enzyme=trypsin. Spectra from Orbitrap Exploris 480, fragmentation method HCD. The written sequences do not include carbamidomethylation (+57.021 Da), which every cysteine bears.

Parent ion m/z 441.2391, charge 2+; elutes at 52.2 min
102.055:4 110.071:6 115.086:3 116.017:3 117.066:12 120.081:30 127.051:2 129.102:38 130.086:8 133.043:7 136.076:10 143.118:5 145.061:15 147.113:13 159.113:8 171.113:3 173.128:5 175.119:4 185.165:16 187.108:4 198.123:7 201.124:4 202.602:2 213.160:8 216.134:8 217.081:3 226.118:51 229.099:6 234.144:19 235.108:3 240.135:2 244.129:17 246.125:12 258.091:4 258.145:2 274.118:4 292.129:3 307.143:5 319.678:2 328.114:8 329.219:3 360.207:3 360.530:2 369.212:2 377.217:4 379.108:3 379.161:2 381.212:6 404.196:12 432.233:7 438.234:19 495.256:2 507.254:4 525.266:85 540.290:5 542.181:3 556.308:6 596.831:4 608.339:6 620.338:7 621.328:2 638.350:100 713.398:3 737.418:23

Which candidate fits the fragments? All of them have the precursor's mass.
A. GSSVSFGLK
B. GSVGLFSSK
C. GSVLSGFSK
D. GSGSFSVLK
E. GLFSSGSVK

C fits best.

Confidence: confident
Annotation: 117.066 [a2], 120.081 [imm F], 127.051 [b2-H2O], 129.102 [y1-H2O], 130.086 [y1-NH3], 145.061 [b2], 147.113 [y1], 159.113 [int SV-CO], 173.128 [int LS-CO], 185.165 [int VL-CO], 187.108 [int SV], 201.124 [int LS], 213.160 [int VL], 216.134 [a3], 226.118 [b3-H2O], 234.144 [y2], 235.108 [int FS], 240.135 [int LSG-H2O], 244.129 [b3], 258.145 [int LSG], 274.118 [int SGF-H2O], 292.129 [int SGF], 319.678 [y6^2], 360.207 [y7-H2O^2], 369.212 [y7^2], 379.161 [int SGFS], 381.212 [y3], 432.233 [parent-H2O^2], 438.234 [y4], 507.254 [y5-H2O], 525.266 [y5], 620.338 [y6-H2O], 621.328 [y6-NH3], 638.350 [y6], 737.418 [y7]